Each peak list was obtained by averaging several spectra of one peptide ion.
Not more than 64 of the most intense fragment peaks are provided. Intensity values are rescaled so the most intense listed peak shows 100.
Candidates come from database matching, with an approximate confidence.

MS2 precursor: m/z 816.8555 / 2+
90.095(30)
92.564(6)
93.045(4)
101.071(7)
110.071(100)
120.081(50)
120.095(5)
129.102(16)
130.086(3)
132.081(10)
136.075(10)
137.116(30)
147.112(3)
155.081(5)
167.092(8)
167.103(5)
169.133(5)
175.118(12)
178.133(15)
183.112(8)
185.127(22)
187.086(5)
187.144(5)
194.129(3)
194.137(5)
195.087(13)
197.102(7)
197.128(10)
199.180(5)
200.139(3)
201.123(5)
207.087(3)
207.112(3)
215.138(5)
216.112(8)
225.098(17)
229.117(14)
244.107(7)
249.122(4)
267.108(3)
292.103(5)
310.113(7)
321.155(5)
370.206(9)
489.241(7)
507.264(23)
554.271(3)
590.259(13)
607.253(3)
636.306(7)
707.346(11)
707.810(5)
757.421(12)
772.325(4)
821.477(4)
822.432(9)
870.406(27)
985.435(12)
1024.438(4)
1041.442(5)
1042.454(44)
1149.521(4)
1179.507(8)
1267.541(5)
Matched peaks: 110.071 = H immonium, 120.081 = F immonium, 136.075 = Y immonium, 175.118 = y1, 201.123 = a2, 229.117 = b2, 310.113 = HGD internal, 772.325 = b7
Proposed peptides:
1) LN(deam)FSHGDYAEHGQ(deam)R | 60%

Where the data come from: The material is from Escherichia coli. Fragment ions were generated by HCD.